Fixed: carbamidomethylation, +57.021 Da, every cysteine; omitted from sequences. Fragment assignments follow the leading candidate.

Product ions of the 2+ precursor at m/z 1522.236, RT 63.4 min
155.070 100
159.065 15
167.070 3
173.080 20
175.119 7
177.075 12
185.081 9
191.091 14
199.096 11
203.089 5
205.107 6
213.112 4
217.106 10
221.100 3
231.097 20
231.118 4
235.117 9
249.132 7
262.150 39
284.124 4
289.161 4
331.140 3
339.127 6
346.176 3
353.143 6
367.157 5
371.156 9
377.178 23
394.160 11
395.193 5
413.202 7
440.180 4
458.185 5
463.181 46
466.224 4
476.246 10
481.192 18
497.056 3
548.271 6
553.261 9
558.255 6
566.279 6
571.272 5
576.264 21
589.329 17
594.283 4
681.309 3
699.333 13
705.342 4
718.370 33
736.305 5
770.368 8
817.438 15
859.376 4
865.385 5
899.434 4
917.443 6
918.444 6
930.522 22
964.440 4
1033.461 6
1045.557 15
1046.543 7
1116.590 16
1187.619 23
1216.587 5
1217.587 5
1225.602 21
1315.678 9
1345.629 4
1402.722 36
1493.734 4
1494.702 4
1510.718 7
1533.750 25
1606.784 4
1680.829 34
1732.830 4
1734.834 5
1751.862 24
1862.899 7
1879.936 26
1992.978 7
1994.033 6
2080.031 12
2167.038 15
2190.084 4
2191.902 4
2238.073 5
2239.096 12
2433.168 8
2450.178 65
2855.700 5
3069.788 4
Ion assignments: 175.119 [y1], 262.150 [y2], 377.178 [y3], 476.246 [y4], 589.329 [y5], 718.370 [y6], 817.438 [y7], 930.522 [y8], 1045.557 [y9], 1116.590 [y10], 1187.619 [y11], 1315.678 [y12], 1402.722 [y13], 1533.750 [y14], 1680.829 [y15], 1751.862 [y16], 1879.936 [y17], 1992.978 [y18], 2080.031 [y19], 2167.038 [y20], 2238.073 [y21], 2450.178 [y23], 1225.602 [y23(2+)], 231.097 [b2], 394.160 [b3], 481.192 [b4], 594.283 [b5], 1510.718 [b14], 1734.834 [y16-NH3], 1862.899 [y17-NH3], 2433.168 [y23-NH3], 1216.587 [y23-H2O(2+)], 463.181 [b4-H2O], 576.264 [b5-H2O], 859.376 [b8-H2O], 1033.461 [b10-H2O], 1345.629 [b13-H2O], 566.279 [a5], 284.124 [internal PDA], 371.156 [internal PDAS], 413.202 [internal SIPD], 458.185 [internal PDASS], 571.272 [internal PDASSI]
Top hit: TEYSIPDASSIQAFMSQAADLVELVDSR (very strong, 99%)
Calculated monoisotopic mass: 3042.4492 Da
Explained intensity: 63%
Bonds covered: 25 of 27
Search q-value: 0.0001
Precursor neutral mass: 3042.457 Da
Residues the ladder does not order: T1-E2, P6-D7

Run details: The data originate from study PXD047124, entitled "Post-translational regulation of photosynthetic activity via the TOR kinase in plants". Sample origin: Nicotiana benthamiana. Conditions of this sample: material: leaf; treatment: biotin labelling; extract: streptavidin enrichment of biotinylated proteins. Digestion of the proteins employed trypsin. Recorded with HCD fragmentation (instrument: Q Exactive).